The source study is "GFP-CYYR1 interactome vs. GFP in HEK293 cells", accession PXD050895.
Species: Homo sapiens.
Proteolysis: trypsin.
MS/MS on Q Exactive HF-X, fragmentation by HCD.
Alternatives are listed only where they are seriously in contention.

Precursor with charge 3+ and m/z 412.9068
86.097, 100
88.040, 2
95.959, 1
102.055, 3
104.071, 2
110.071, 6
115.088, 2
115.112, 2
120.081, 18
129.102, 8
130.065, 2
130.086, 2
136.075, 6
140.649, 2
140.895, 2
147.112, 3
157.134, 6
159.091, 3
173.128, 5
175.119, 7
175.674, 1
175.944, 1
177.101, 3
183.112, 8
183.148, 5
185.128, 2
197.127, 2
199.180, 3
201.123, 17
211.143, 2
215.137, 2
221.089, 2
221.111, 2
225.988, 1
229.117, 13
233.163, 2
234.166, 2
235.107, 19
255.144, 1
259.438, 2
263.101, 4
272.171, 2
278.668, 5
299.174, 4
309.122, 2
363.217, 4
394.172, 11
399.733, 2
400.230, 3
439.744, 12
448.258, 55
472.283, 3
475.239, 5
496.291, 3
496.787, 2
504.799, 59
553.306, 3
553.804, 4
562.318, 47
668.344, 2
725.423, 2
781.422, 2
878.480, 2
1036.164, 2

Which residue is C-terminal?
Arginine, symbol R.

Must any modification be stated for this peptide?
The answer is no.

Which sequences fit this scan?
LDLPIERQPR
Chance of being right: 99%

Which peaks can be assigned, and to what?
86.097 (imm. L/I), 88.040 (imm. D), 102.055 (imm. E), 175.119 (y(1)), 183.148 (int. LP-CO), 201.123 (a(2)), 211.143 (int. LP), 229.117 (b(2)), 255.144 (y(2)-NH3), 272.171 (y(2)), 278.668 (y(4)^2), 299.174 (y(7)^3), 399.733 (y(6)^2), 400.230 (y(3)), 439.744 (y(7)-NH3^2), 448.258 (y(7)^2), 496.291 (y(8)-NH3^2), 504.799 (y(8)^2), 553.306 (y(9)-H2O^2), 553.804 (y(9)-NH3^2), 562.318 (y(9)^2), 668.344 (y(5)-NH3), 781.422 (y(6)-NH3), 878.480 (y(7)-NH3)